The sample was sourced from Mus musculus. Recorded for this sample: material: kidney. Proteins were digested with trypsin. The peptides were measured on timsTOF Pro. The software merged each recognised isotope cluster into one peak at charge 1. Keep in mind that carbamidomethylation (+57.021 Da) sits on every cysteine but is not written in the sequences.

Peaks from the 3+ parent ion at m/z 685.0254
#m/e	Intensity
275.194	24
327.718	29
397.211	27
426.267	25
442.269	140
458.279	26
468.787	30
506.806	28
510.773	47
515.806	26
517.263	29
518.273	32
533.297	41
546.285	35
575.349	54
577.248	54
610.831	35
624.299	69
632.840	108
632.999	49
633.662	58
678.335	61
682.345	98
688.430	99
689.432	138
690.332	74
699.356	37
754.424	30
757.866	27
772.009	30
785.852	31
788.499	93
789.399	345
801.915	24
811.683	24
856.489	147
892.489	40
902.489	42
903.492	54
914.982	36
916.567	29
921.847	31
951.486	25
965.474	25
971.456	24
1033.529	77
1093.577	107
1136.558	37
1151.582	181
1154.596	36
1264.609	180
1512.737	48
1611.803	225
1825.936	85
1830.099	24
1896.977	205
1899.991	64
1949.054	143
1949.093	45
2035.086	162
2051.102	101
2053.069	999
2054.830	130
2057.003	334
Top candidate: GVAK[+86.0368]VDHVQMIVLDEADK - good
Precursor mass error: -0.9 ppm
Share of listed intensity explained: 49%
Bond coverage: 12 of 17
Taxon: Mus musculus
Measured neutral mass: 2052.054 Da
Order not fixed by the main ion series: G1-V2, D14-K18
Peak identities:
* 397.211 = b7^2
* 442.269 = b4
* 510.773 = b9^2
* 517.263 = y9^2
* 577.248 = y5
* 632.840 = b11^2
* 632.999 = y16^3
* 690.332 = y6
* 699.356 = y12^2
* 789.399 = y7
* 892.489 = b8
* 902.489 = y8
* 1033.529 = y9
* 1151.582 = b10
* 1512.737 = y13
* 1611.803 = y14
* 1825.936 = y15
* 1896.977 = y16
* 2053.069 = prec